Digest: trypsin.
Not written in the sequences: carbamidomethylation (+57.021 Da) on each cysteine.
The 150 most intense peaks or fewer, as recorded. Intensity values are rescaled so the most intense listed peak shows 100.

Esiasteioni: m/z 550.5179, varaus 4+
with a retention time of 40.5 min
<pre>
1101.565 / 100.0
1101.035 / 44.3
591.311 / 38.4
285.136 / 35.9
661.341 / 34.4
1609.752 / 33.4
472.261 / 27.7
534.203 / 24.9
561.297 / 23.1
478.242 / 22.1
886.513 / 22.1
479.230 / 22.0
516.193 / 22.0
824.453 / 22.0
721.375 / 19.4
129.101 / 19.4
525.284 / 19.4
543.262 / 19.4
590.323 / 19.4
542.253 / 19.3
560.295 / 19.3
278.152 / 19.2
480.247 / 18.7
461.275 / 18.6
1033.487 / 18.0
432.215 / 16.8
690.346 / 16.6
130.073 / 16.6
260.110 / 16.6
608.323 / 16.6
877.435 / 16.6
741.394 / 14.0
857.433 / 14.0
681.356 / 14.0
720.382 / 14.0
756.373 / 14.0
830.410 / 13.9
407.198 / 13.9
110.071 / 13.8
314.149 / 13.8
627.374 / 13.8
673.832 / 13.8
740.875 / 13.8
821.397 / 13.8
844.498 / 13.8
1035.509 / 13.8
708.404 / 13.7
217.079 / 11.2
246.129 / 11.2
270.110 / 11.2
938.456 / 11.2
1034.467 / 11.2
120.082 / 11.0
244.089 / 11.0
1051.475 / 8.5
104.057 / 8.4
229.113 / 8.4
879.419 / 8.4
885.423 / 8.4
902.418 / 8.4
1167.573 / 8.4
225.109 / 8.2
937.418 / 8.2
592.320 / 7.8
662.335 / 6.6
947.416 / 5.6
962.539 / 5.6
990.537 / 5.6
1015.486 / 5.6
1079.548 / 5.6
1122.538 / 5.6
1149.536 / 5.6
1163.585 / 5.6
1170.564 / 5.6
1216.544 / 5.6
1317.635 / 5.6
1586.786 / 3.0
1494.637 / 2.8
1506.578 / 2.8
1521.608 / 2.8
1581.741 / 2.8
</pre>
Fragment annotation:
- 110.071: Imm-H
- 120.082: Imm-F
- 129.101: y_1-H2O
- 278.152: y_2
- 407.198: y_3
- 478.242: y_4
- 543.262: b_4-NH3
- 560.295: b_4
- 591.311: y_5
- 821.397: y_7
- 885.423: y_16-NH3^2
- 1015.486: y_9-H2O
- 1033.487: y_9
- 1079.548: b_9
- 1149.536: b_10-NH3
Proposed sequence: KFHFPGDIHSPDTELAEMK, high, 90%
Chemical formula: C99H147N25O30S
Theoretical neutral mass: 2198.0466 Da
Precursor mass error: -1.9 ppm
Matched intensity: 19%
Bonds covered: 8 of 18
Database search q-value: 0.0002
Measured neutral mass: 2198.042 Da
Order not fixed by the main ion series: K1-F4, P5-H9, P11-D12, T13-E14, M18-K19